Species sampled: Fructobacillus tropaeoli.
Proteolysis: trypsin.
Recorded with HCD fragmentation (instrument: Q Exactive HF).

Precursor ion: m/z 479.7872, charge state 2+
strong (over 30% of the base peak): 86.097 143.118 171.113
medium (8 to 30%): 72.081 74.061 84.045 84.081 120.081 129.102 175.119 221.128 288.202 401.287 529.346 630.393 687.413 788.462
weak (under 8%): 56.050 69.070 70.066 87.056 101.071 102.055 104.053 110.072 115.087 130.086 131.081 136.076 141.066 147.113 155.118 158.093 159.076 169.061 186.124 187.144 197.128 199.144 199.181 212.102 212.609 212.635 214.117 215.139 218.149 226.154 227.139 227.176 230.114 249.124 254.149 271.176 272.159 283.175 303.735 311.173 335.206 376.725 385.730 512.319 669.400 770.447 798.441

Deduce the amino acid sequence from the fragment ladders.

The neutral mass is 957.560 Da for the 2+ precursor at m/z 479.7872.

y series, reading in from the C-terminus, initial value water plus a proton (19.018):
y1 175.119: +156.101 = R
y2 288.202: +113.083 = L/I
y3 401.287: +113.085 = L/I
y4 529.346: +128.059 = Q
y5 630.393: +101.047 = T
y6 687.413: +57.020 = G
y7 788.462: +101.049 = T
Remaining mass between the last y ion and MH+: 170.11 = possibly A + V, or G + L/I

From a start of one proton (1.007), the b ions read from the N-terminal end:
b2 171.113: +170.106 = possibly A + V, or G + L/I
b3 272.159: +101.046 = T

These singly charged ions give only part of the sequence: [170.106 Da]TGTQLLR. Read L as L or I.

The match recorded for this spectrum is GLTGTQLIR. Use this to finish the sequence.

- GL: calculated 170.106, observed 170.106
Calculated mass 957.561 Da; observed 957.560 Da.

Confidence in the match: 99%
Matched peaks: 175.119 -> y1 +R | 288.202 -> y2 +I | 401.287 -> y3 +L | 529.346 -> y4 +Q | 630.393 -> y5 +T | 687.413 -> y6 +G | 788.462 -> y7 +T | 171.113 -> b2 +GL | 272.159 -> b3 +T | 158.093 -> y1-17 | 271.176 -> y2-17 | 512.319 -> y4-17 | 669.400 -> y6-18 | 335.206 -> y6-18^2 | 770.447 -> y7-18 | 385.730 -> y7-18^2 | 254.149 -> b3-18 | 311.173 -> b4-18 | 143.118 -> a2 | 131.081 -> internal TG-28 | 141.066 -> internal TG-18 | 159.076 -> internal TG | 187.144 -> internal LT-28 | 197.128 -> internal LT-18 | 199.181 -> internal LI-28 | 212.102 -> internal TQ-18 | 215.139 -> internal LT | 227.176 -> internal LI | 230.114 -> internal TQ | 74.061 -> imm(T) | 84.045 -> imm(Q-17) | 86.097 -> imm(L/I) | 101.071 -> imm(Q)